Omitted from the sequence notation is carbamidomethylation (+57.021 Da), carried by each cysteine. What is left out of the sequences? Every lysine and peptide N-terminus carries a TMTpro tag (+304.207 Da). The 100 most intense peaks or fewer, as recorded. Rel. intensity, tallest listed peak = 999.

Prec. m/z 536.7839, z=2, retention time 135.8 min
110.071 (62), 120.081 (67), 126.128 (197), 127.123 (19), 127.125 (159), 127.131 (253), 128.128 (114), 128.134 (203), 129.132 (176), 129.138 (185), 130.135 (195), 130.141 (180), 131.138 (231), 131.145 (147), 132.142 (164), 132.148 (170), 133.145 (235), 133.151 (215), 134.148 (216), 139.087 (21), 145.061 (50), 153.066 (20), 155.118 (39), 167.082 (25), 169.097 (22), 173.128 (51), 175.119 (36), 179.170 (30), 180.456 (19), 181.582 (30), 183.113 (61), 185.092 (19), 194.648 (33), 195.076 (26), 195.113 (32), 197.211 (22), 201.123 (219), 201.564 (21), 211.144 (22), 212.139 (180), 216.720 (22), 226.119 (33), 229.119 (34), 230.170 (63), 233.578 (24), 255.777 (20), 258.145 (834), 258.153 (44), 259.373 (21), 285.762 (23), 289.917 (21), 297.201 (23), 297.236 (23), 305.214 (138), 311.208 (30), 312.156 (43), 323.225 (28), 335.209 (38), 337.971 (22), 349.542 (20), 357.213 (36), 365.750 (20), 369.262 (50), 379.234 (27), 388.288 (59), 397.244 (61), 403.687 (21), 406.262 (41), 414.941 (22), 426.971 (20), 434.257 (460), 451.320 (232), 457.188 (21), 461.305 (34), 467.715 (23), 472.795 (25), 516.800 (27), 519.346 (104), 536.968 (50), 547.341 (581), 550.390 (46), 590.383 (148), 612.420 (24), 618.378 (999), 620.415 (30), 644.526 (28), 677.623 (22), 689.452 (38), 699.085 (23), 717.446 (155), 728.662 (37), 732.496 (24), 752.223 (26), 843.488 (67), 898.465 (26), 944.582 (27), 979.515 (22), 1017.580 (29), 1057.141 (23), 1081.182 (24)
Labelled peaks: b1 = 434.26, b2 = 547.34, b3 = 618.38, b4 = 717.45, y2-98 = 201.12, y3-98 = 258.15, y4-98 = 357.21, b6-98 = 843.49, a1 = 406.26, a2 = 519.35, a3 = 590.38, a4 = 689.45, intact tag = 305.21, tag reporter = 126.13, tag reporter = 127.12, tag reporter = 127.13, tag reporter = 127.13, tag reporter = 128.13, tag reporter = 128.13, tag reporter = 129.13, tag reporter = 129.14, tag reporter = 130.14, tag reporter = 130.14, tag reporter = 131.14, tag reporter = 131.15, tag reporter = 132.14, tag reporter = 132.15, tag reporter = 133.15, tag reporter = 133.15, tag reporter = 134.15
Possible peptides:
1. ELAVGS(ph)L, probability 0.99
Molecular formula: C38[13C]7H79N8[15N]2O17P
Monoisotopic mass: 1071.5538 Da
Mass error: -0.5 ppm
Matched intensity: 73%
Bonds covered: 4 of 6
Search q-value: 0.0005
Observed mass: 1071.553 Da
Order not fixed by the main ion series: G5-L7

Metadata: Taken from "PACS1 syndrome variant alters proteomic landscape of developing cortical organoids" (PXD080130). The sample analysed here came from Homo sapiens. The sample: material: cortical organoids. Protease for the digest: trypsin. Instrument: Orbitrap Fusion Lumos; fragmentation: HCD.